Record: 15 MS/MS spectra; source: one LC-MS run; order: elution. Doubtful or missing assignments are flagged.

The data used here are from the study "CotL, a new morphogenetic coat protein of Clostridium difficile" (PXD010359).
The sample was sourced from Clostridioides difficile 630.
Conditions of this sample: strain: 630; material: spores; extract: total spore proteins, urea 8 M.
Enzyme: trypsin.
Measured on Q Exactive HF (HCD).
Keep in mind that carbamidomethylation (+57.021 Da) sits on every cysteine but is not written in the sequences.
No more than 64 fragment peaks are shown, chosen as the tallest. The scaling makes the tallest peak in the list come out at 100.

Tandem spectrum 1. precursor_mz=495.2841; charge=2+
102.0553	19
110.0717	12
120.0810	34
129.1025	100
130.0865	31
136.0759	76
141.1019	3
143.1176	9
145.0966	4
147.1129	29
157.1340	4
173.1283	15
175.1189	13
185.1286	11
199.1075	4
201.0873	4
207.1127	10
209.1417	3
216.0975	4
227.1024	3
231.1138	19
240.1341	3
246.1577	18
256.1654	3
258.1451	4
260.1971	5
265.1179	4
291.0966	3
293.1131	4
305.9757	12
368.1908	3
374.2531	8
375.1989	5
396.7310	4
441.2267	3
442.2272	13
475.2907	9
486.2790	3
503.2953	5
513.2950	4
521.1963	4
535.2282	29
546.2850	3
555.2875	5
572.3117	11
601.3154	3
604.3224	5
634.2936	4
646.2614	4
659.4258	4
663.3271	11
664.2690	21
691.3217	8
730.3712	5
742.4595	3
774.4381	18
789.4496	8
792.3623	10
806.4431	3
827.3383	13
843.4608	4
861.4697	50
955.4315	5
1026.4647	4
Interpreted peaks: 102.0553 is immonium E; 129.1025 is y1-H2O; 130.0865 is y1-NH3; 147.1129 is y1; 199.1075 is b2-NH3; 258.1451 is b5^2; 260.1971 is y2; 475.2907 is y4; 486.2790 is precursor-H2O^2; 604.3224 is y5; 730.3712 is b7; 774.4381 is y7; 843.4608 is b8; 861.4697 is y8
Top hit: KSGLESQIK
Confidence in the match: 0.90
PTMs: none
Precursor neutral mass: 988.554 Da

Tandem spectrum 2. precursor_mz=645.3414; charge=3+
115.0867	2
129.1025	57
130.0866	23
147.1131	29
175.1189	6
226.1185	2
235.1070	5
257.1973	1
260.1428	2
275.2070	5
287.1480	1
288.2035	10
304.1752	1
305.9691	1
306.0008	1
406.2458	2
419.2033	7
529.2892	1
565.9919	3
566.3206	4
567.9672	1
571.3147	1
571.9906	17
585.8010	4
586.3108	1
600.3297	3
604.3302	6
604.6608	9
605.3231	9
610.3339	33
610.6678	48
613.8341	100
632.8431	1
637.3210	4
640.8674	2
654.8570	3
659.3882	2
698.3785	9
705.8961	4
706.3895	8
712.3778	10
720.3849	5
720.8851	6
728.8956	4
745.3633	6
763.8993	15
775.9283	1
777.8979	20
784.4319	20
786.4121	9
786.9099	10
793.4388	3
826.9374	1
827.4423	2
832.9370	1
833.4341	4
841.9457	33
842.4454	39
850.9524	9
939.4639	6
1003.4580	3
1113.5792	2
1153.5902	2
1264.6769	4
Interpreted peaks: no assignments
Top hit: not identified
Precursor neutral mass: 1933.002 Da

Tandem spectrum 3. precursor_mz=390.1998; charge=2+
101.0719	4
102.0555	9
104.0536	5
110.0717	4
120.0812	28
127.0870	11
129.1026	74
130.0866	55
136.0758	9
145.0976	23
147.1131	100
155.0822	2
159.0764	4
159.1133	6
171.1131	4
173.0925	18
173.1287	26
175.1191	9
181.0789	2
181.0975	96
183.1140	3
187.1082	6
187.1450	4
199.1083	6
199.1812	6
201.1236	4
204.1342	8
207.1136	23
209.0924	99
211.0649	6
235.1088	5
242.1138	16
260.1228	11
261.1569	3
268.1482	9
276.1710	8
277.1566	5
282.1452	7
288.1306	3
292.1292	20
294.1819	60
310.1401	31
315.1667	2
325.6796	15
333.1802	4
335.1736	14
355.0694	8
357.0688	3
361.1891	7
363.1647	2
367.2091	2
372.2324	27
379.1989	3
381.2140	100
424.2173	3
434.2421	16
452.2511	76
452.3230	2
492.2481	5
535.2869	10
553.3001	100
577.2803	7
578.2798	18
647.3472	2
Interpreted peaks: 102.0555 is a1; 120.0812 is immonium F; 129.1026 is y1-H2O; 130.0866 is y1-NH3; 145.0976 is internal TA-CO; 147.1131 is y1; 155.0822 is internal TA-H2O; 159.0764 is internal AS; 173.0925 is internal TA; 199.1083 is a2; 207.1136 is internal SF-CO; 209.0924 is b2-H2O; 235.1088 is internal SF; 242.1138 is internal TAS-H2O; 260.1228 is internal TAS; 268.1482 is y5-H2O^2; 276.1710 is y2-H2O; 277.1566 is y5^2; 294.1819 is y2; 310.1401 is b3-H2O; 325.6796 is y6^2; 381.2140 is y3; 434.2421 is y4-H2O; 452.2511 is y4; 535.2869 is y5-H2O; 553.3001 is y5
Top hit: EPTASFK
Confidence in the match: 0.98
PTMs: none
Precursor neutral mass: 778.385 Da

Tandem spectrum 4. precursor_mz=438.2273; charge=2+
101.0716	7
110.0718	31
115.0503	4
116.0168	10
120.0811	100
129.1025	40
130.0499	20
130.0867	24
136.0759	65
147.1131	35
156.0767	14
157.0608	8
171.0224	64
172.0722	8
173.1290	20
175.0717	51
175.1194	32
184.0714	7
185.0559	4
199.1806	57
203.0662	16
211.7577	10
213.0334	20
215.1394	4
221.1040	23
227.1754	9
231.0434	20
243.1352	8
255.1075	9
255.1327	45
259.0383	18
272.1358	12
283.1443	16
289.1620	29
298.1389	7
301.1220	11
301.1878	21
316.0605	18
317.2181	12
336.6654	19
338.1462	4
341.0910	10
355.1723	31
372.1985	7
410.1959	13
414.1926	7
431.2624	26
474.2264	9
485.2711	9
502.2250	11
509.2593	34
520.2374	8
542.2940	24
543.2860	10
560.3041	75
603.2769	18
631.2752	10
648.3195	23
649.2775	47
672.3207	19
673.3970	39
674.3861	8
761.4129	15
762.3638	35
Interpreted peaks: 129.1025 is y1-H2O; 130.0867 is y1-NH3; 147.1131 is y1; 175.0717 is a2; 185.0559 is b2-H2O; 203.0662 is b2; 298.1389 is b3-H2O; 317.2181 is y3; 372.1985 is y7-NH3^2; 431.2624 is y4; 542.2940 is y5-H2O; 560.3041 is y5
Top hit: DSIENGIK
Confidence in the match: 0.95
PTMs: none
Precursor neutral mass: 874.440 Da

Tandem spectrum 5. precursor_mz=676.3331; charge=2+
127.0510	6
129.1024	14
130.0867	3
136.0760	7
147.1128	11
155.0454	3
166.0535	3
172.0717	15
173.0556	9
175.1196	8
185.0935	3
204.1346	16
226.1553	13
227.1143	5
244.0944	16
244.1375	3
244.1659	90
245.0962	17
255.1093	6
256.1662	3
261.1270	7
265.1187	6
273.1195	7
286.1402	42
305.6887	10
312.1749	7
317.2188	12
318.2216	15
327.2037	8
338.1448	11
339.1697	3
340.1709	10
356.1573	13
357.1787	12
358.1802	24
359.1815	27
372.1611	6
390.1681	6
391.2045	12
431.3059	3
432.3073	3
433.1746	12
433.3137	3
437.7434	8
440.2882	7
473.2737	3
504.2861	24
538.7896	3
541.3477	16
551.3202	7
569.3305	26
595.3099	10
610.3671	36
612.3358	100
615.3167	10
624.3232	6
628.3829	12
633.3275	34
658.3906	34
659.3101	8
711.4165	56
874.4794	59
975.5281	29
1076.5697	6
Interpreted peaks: no assignments
Top hit: no peptide assigned
Precursor neutral mass: 1350.652 Da

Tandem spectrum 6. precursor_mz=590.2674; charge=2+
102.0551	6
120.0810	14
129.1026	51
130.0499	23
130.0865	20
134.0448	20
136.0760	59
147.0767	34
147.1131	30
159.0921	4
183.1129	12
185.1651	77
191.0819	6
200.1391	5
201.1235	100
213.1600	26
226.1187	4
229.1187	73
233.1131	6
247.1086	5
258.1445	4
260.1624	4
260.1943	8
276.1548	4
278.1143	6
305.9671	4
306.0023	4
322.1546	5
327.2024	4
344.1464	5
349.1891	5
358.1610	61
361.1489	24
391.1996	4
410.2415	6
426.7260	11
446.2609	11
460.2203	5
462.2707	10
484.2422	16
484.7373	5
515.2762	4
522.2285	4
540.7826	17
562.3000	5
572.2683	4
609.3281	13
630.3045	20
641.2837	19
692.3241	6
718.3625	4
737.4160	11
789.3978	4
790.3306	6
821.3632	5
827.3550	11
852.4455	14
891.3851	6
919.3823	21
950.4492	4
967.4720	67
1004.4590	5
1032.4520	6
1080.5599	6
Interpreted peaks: no assignments
Top hit: unassigned
Precursor neutral mass: 1178.520 Da

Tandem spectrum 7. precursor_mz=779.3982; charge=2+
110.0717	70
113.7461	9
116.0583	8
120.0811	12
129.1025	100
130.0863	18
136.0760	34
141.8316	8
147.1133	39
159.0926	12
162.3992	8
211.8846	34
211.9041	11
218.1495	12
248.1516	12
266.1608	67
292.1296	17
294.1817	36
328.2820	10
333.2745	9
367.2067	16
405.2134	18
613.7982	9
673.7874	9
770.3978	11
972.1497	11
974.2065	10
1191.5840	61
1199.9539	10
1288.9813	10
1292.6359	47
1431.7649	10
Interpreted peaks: 110.0717 is immonium H; 120.0811 is immonium F; 129.1025 is y1-H2O; 130.0863 is y1-NH3; 147.1133 is y1; 248.1516 is b2-H2O; 266.1608 is b2; 294.1817 is y2; 367.2067 is b3; 405.2134 is y3-H2O; 770.3978 is precursor-H2O^2; 1191.5840 is y10; 1292.6359 is y11
Top hit: HKTPEVNTDIEFK
Confidence in the match: 0.85
PTMs: none
Precursor neutral mass: 1556.782 Da

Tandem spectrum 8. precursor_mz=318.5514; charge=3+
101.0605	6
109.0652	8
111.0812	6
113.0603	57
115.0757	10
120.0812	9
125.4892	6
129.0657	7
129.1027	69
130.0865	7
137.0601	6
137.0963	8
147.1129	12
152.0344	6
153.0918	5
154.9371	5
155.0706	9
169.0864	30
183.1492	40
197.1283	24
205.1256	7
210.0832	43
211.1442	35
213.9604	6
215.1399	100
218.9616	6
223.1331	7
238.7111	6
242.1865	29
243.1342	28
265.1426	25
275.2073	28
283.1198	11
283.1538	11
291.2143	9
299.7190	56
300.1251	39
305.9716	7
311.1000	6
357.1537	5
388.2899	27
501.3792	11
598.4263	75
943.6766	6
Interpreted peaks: 129.1027 is y1-H2O; 130.0865 is y1-NH3; 147.1129 is y1; 215.1399 is a2; 243.1342 is b2; 275.2073 is y2; 299.7190 is y5^2; 388.2899 is y3; 501.3792 is y4; 598.4263 is y5
Top hit: LELPIIKK
Confidence in the match: 0.98
PTMs: none
Precursor neutral mass: 952.632 Da

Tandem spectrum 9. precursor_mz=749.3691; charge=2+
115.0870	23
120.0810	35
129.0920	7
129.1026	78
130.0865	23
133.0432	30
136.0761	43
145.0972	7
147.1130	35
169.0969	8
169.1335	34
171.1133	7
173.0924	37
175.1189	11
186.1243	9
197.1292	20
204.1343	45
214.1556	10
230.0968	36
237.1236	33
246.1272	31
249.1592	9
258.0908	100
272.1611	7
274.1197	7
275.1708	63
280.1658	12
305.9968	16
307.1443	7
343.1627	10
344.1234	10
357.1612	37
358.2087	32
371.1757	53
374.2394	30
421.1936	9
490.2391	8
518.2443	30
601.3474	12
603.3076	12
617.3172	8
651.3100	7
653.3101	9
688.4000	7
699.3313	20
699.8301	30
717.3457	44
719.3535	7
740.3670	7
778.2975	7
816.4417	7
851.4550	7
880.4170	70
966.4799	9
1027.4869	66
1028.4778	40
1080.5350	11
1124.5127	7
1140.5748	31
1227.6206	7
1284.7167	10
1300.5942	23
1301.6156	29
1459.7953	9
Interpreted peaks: no assignments
Top hit: none found
Precursor neutral mass: 1496.724 Da

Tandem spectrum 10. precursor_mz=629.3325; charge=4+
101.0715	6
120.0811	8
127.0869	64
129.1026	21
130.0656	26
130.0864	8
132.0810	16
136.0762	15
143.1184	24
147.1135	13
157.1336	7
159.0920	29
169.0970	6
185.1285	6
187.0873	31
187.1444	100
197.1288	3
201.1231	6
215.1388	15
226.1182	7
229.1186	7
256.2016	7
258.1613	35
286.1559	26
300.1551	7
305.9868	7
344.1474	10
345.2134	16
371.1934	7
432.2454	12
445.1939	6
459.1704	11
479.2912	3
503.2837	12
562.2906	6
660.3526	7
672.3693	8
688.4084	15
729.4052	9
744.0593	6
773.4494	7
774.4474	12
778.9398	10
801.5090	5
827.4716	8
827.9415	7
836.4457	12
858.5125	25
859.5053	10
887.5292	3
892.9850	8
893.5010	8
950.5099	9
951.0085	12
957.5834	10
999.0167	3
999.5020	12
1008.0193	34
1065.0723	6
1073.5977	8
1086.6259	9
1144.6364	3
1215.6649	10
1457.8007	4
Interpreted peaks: no assignments
Top hit: no reliable match
Precursor neutral mass: 2513.301 Da

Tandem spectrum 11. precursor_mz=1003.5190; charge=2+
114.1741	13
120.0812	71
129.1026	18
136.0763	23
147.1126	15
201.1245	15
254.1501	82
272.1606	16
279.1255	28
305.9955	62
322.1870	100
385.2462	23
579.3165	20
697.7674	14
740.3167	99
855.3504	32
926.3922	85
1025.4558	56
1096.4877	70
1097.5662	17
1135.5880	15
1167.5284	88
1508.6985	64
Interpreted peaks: no assignments
Top hit: unassigned
Precursor neutral mass: 2005.023 Da

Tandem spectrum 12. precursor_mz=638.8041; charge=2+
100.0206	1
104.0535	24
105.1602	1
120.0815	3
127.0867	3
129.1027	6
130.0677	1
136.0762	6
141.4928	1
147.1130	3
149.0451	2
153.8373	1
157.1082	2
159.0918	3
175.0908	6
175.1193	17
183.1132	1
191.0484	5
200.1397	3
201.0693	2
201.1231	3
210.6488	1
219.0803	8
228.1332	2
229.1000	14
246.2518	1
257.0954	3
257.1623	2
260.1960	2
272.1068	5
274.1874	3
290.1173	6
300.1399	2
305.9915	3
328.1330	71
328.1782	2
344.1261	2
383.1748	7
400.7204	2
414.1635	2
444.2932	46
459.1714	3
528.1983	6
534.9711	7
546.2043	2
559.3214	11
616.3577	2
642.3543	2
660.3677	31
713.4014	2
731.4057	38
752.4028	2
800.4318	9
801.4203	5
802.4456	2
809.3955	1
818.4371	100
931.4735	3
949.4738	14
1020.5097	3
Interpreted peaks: no assignments
Top hit: not identified
Precursor neutral mass: 1275.594 Da

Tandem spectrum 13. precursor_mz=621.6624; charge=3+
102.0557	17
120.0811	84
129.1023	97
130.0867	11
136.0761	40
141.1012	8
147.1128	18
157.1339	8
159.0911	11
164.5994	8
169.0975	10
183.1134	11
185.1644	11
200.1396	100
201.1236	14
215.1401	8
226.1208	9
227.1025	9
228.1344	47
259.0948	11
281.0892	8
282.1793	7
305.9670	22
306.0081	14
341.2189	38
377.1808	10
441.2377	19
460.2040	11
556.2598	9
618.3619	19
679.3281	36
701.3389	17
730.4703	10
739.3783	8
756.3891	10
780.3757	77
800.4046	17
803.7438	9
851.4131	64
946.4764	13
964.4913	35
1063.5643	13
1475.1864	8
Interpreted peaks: 129.1023 is y1-H2O; 130.0867 is y1-NH3; 147.1128 is y1; 183.1134 is internal IS-H2O; 200.1396 is a2; 201.1236 is internal IS; 228.1344 is b2; 341.2189 is b3; 679.3281 is y7; 780.3757 is y8; 851.4131 is y9; 946.4764 is y10-H2O; 964.4913 is y10; 1063.5643 is y11
Top hit: NLISSADVVIATGGMGMVK
Confidence in the match: 0.99
PTMs: none
Precursor neutral mass: 1861.965 Da

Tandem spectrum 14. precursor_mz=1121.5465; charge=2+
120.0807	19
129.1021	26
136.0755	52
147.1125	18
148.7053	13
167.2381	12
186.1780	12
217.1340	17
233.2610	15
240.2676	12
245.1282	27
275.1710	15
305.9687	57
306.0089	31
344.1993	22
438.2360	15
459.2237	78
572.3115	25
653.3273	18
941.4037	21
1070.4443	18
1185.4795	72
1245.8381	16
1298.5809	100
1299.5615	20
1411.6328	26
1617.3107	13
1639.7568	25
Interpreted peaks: 120.0807 is immonium F; 129.1021 is y1-H2O; 136.0755 is immonium Y; 147.1125 is y1; 217.1340 is internal PF-CO; 245.1282 is internal PF; 275.1710 is y3; 438.2360 is y4; 459.2237 is internal PFVD; 653.3273 is y6; 941.4037 is y8; 1070.4443 is y9; 1185.4795 is y10; 1298.5809 is y11; 1411.6328 is y12; 1639.7568 is y14
Top hit: STAPFVDLIIDECQSQYGAK
Confidence in the match: 0.90
PTMs: only the fixed ones
Precursor neutral mass: 2241.078 Da

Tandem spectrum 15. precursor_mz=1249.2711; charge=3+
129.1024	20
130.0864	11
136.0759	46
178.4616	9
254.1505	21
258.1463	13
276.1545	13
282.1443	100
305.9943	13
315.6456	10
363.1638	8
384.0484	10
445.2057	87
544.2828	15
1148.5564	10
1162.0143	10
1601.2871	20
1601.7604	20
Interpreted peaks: no assignments
Top hit: none found
Precursor neutral mass: 3744.791 Da